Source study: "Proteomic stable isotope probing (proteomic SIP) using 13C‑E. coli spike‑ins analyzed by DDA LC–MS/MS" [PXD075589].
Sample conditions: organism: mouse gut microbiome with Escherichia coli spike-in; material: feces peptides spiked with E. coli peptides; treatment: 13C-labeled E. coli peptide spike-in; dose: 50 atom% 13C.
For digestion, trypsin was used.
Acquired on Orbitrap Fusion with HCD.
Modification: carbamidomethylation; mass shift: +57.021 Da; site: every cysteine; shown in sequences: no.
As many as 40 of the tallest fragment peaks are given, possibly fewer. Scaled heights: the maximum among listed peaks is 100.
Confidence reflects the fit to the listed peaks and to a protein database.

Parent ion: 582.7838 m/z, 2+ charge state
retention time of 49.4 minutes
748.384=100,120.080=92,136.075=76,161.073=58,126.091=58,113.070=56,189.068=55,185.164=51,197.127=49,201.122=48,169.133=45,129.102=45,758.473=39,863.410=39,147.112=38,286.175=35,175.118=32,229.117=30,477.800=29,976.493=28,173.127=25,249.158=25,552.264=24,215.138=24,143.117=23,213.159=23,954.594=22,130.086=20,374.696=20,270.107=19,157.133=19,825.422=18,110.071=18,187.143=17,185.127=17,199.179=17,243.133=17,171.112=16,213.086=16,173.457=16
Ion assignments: 748.384 (y6), 120.080 (Imm-F), 161.073 (a2), 189.068 (b2), 129.102 (y1-H2O), 863.410 (y7), 147.112 (y1), 976.493 (y8), 552.264 (y4), 130.086 (y1-NH3), 374.696 (y6++)
Possible identities:
* GMLDPVFEEK 0.99
Modified residues: none; Molecular formula: C52H81N11O17S; Calculated mass: 1163.5533 Da; Precursor mass error: -0.2 ppm; Explained intensity: 37%; Bonds covered: 5 of 9; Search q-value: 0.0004; Neutral mass: 1163.553 Da; Residues the ladder does not order: G1-M2, P5-V6, F7-E9